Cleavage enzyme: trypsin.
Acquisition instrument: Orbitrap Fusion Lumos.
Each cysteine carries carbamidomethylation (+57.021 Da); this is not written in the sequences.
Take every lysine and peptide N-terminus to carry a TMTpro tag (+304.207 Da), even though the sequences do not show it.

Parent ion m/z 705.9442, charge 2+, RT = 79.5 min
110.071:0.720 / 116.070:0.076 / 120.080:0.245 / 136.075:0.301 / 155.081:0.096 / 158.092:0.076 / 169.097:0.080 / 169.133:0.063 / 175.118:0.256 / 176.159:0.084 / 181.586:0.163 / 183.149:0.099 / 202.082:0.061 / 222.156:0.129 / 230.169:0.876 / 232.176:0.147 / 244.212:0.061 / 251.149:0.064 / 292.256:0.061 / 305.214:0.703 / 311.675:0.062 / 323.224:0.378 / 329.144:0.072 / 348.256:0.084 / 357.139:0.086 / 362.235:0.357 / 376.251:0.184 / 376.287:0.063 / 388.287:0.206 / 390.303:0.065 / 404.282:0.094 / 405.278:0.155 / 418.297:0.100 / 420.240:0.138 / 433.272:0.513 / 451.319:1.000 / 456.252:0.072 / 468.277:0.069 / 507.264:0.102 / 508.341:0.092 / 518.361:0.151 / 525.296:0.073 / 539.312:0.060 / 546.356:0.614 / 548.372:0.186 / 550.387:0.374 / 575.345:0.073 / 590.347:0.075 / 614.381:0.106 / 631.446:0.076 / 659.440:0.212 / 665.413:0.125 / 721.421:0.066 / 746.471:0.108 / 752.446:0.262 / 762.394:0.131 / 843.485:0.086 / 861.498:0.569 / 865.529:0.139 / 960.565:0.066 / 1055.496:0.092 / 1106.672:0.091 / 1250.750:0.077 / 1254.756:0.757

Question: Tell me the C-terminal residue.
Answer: K, lysine.

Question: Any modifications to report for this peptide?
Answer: None to report.

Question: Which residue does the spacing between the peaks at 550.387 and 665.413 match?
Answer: Delta = 115.026; match: aspartate (D) (residue mass 115.027).

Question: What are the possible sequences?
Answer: GALLSDVK
Certainty: 99%

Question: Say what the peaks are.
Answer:
  451.319 y1
  305.214 cleaved tag
  546.356 b3
  861.498 b6
  433.272 b2
  550.387 y2
  362.235 b1
  752.446 y4
  659.440 b4
  405.278 a2
  518.361 a3
  865.529 y5
  665.413 y3
  746.471 b5
  843.485 b6-H2O
  631.446 a4
  960.565 b7

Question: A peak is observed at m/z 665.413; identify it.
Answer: The peak at m/z 665.413 is y3: the last 3 residues (DVK), charge 1+.

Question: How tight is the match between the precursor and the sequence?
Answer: The m/z should be 705.9442 in theory, so the error is 0.0 ppm.

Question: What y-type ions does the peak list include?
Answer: y1, y2, y3, y4 and y5.

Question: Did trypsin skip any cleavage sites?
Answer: None present.